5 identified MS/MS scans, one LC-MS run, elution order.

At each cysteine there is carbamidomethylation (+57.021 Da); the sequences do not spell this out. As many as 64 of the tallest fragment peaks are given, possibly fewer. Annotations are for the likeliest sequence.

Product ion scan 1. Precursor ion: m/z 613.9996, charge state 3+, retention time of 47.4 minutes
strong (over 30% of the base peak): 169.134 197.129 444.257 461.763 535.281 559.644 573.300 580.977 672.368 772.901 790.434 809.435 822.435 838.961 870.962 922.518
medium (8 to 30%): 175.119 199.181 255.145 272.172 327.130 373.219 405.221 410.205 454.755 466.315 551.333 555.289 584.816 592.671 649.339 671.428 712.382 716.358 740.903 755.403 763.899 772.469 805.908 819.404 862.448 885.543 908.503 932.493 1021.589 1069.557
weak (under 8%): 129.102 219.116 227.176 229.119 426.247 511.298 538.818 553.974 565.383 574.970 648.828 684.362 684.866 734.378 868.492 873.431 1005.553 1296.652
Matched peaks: 175.119 y1 +R, 272.172 y2 +P, 373.219 y3 +T, 444.257 y4 +A, 573.300 y5 +E, 672.368 y6 +V, 819.404 y7 +M[Oxidation], 410.205 y7(2+), 932.493 y8 +L, 716.358 y12(2+), 772.901 y13(2+) +L, 822.435 y14(2+) +V, 870.962 y15(2+) +P, 580.977 y15(3+), 197.129 b2 +VP, 565.383 b5 +VLR, 908.503 b8 +PMD, 454.755 b8(2+), 1021.589 b9 +L, 511.298 b9(2+), 584.816 b10(2+) +M[Oxidation], 255.145 y2-NH3, 426.247 y4-H2O, 555.289 y5-H2O, 755.403 y7-CH4SO, 868.492 y8-CH4SO, 684.362 y12-CH4SO(2+), 740.903 y13-CH4SO(2+), 763.899 y13-H2O(2+), 790.434 y14-CH4SO(2+), 838.961 y15-CH4SO(2+), 862.448 y15-NH3(2+), 169.134 a2, 229.119 int(DL), 466.315 int(PVLR), 684.866 y12-CH4SO(2+) M+1
Hits:
#1 VPVLRPMDLM[Oxidation]VEATPR: firm, 99%
Precursor mass error: +1.3 ppm
Matched intensity: 68%
Cleavages seen: 13 of 15
Protein's organism: Homo sapiens

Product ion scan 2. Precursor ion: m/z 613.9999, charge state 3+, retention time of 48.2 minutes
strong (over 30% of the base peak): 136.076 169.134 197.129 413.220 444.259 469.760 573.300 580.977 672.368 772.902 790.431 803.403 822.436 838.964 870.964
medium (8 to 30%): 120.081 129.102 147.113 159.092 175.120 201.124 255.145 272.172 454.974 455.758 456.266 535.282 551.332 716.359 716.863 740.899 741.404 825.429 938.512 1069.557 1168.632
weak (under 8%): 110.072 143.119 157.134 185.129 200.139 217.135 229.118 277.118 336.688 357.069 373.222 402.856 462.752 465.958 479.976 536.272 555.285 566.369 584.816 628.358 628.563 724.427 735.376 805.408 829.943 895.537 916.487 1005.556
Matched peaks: 175.120 y1 +R, 272.172 y2 +P, 373.222 y3 +T, 444.259 y4 +A, 573.300 y5 +E, 672.368 y6 +V, 336.688 y6(2+), 803.403 y7 +M, 916.487 y8 +L, 716.359 y12(2+), 772.902 y13(2+) +L, 822.436 y14(2+) +V, 870.964 y15(2+) +P, 580.977 y15(3+), 197.129 b2 +VP, 462.752 b8(2+), 1168.632 b10 +LM, 584.816 b10(2+), 255.145 y2-NH3, 555.285 y5-H2O, 740.899 y13-CH4SO(2+), 790.431 y14-CH4SO(2+), 838.964 y15-CH4SO(2+), 169.134 a2, 201.124 int(DL-CO), 229.118 int(DL), 716.863 y12(2+) M+1, 741.404 y13-CH4SO(2+) M+1
Hits:
#1 VPVLRPM[Oxidation]DLMVEATPR: firm, 99%
Precursor mass error: +1.7 ppm
Matched intensity: 67%
Cleavages seen: 12 of 15
Protein's organism: Homo sapiens

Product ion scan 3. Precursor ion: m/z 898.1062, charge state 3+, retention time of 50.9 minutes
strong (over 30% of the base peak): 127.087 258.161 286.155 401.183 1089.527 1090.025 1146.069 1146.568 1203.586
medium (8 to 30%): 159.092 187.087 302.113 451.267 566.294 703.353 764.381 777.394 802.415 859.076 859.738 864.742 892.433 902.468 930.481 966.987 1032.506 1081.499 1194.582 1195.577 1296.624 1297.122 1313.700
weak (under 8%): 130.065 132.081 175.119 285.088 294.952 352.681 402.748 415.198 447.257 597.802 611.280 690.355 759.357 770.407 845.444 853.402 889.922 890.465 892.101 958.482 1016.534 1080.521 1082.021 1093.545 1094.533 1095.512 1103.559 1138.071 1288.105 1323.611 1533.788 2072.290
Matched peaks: 175.119 y1 +R, 451.267 y3 +YL, 566.294 y4 +D, 703.353 y5 +H, 802.415 y6 +V, 930.481 y7 +Q, 1093.545 y8 +Y, 1194.582 y9 +T, 597.802 y9(2+), 1533.788 y12 +PIE, 845.444 y13(2+) +R, 902.468 y14(2+) +N, 966.987 y15(2+) +E, 1032.506 y16(2+) +M, 1089.527 y17(2+) +N, 1146.069 y18(2+) +L, 764.381 y18(3+), 1203.586 y19(2+) +D, 1296.624 y20(2+) +W, 286.155 b2 +VW, 401.183 b3 +D, 759.357 b6 +LNM, 958.482 y15-NH3(2+), 1080.521 y17-H2O(2+), 1288.105 y20-NH3(2+), 611.280 b5-NH3, 258.161 a2, 892.101 precursor-NH3(3+), 302.113 int(WD), 415.198 int(WDL), 159.092 imm(W), 892.433 precursor-NH3(3+) M+1, 1090.025 y17(2+) M+1, 1146.568 y18(2+) M+1, 1195.577 y9 M+1, 1297.122 y20(2+) M+1
Hits:
#1 VWDLNMENRPIETYQVHDYLR at M+1: good, 90%
Matched intensity: 79%
Cleavages seen: 17 of 20
Protein's organism: Homo sapiens

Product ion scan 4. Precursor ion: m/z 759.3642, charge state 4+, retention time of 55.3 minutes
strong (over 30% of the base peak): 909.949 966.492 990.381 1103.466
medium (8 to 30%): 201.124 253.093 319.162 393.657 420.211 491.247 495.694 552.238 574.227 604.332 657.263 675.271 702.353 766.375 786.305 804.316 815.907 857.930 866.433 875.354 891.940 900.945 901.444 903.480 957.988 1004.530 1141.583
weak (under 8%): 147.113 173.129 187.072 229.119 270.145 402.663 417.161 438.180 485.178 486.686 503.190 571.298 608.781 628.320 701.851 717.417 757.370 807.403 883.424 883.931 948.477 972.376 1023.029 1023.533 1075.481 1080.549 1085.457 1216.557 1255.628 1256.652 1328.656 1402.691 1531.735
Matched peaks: 147.113 y1 +K, 319.162 y3 +GD, 420.211 y4 +T, 491.247 y5 +A, 604.332 y6 +L, 717.417 y7 +L, 903.480 y9 +GE, 1004.530 y10 +T, 1141.583 y11 +H, 571.298 y11(2+), 1255.628 y12 +N, 628.320 y12(2+), 1402.691 y13 +F, 701.851 y13(2+), 1531.735 y14 +E, 766.375 y14(2+), 815.907 y15(2+) +V, 866.433 y16(2+) +T, 909.949 y17(2+) +S, 966.492 y18(2+) +I, 1023.029 y19(2+) +I, 1080.549 y20(2+) +D, 253.093 b2 +DH, 503.190 b4 +SY, 574.227 b5 +A, 675.271 b6 +T, 804.316 b7 +E, 402.663 b7(2+), 875.354 b8 +A, 438.180 b8(2+), 990.381 b9 +D, 495.694 b9(2+), 1103.466 b10 +I, 552.238 b10(2+), 1216.557 b11 +I, 608.781 b11(2+), 757.370 y14-H2O(2+), 807.403 y15-NH3(2+), 857.930 y16-NH3(2+), 900.945 y17-H2O(2+), 901.444 y17-NH3(2+), 957.988 y18-NH3(2+), 485.178 b4-H2O, 657.263 b6-H2O, 786.305 b7-H2O, 393.657 b7-H2O(2+), 972.376 b9-H2O, 486.686 b9-H2O(2+), 1085.457 b10-H2O, 173.129 int(IS-CO), 187.072 int(AD), 201.124 int(IS), 229.119 int(DI), 417.161 int(TEAD), 702.353 y13(2+) M+1, 1023.533 y19(2+) M+1
Hits:
#1 DHSYATEADIISTVEFNHTGELLATGDK: firm, 98%
Precursor mass error: +2.4 ppm
Matched intensity: 94%
Cleavages seen: 23 of 27
Protein's organism: Homo sapiens

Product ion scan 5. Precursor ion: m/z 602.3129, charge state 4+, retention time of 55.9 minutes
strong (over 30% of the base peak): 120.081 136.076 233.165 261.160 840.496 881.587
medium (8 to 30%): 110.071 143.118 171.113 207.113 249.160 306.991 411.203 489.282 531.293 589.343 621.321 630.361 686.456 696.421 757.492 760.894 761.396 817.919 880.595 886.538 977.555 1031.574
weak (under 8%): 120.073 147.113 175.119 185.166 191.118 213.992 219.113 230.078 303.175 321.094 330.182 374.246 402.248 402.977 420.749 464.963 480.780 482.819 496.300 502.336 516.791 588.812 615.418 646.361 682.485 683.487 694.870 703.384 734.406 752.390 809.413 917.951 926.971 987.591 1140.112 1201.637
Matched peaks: 175.119 y1 +R, 303.175 y2 +Q, 402.248 y3 +V, 531.293 y4 +E, 630.361 y5 +V, 840.496 y7 +PL, 420.749 y7(2+), 977.555 y8 +H, 489.282 y8(2+), 589.343 y10(2+) +SI, 646.361 y11(2+) +N, 703.384 y12(2+) +N, 760.894 y13(2+) +D, 817.919 y14(2+) +N, 261.160 b2 +LF, 374.246 b3 +L, 694.870 y12-NH3(2+), 752.390 y13-NH3(2+), 809.413 y14-NH3(2+), 233.165 a2, 230.078 int(ND), 110.071 imm(H), 120.081 imm(F), 136.076 imm(Y), 761.396 y13(2+) M+1
Hits:
#1 LFLYSFNDNNSIHPLVEVQR at M+1: good, 90%
Matched intensity: 60%
Cleavages seen: 14 of 19
Protein's organism: Homo sapiens

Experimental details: The material is from Homo sapiens. Proteins were cut into peptides with trypsin. Which fragmentation method? HCD.